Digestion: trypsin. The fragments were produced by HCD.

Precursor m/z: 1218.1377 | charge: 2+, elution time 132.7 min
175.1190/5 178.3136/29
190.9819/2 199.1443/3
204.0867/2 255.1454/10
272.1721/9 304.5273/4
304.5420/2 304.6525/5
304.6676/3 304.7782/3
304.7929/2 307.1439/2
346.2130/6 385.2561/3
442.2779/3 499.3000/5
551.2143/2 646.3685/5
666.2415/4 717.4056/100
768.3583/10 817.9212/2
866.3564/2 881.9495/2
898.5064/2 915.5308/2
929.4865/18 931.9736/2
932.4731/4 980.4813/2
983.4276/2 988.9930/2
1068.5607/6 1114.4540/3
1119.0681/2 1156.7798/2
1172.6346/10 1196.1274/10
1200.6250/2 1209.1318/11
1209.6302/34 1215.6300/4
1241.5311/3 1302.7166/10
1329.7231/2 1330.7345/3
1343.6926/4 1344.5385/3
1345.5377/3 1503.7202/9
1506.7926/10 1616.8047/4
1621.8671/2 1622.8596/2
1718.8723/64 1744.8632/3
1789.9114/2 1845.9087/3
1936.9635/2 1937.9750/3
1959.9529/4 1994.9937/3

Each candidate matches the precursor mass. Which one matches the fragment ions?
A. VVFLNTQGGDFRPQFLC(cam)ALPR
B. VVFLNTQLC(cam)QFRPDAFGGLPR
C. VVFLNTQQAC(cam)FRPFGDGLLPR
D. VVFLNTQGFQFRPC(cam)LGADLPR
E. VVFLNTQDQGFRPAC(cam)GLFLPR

VVFLNTQLC(cam)QFRPDAFGGLPR, listed as B.

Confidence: 0.99
Annotated peaks:
- y1, 175.1190
- b2, 199.1443
- y2-NH3, 255.1454
- y2, 272.1721
- b3, 346.2130
- y3, 385.2561
- y4, 442.2779
- y5, 499.3000
- y6, 646.3685
- y7, 717.4056
- b8-NH3, 898.5064
- b8, 915.5308
- y9, 929.4865
- y16^2, 931.9736
- y16^2 isotope, 932.4731
- y17-NH3^2, 980.4813
- y17^2, 988.9930
- y10-NH3, 1068.5607
- y19^2, 1119.0681
- p-H2O^2, 1209.1318
- p-NH3^2, 1209.6302
- y11-NH3, 1215.6300
- y12-NH3, 1343.6926
- y13-NH3, 1503.7202
- b12, 1506.7926
- y14-NH3, 1616.8047
- b14, 1718.8723
- y15-NH3, 1744.8632
- b15, 1789.9114
- y16-NH3, 1845.9087
- b16, 1936.9635
- b16 isotope, 1937.9750
- y17-NH3, 1959.9529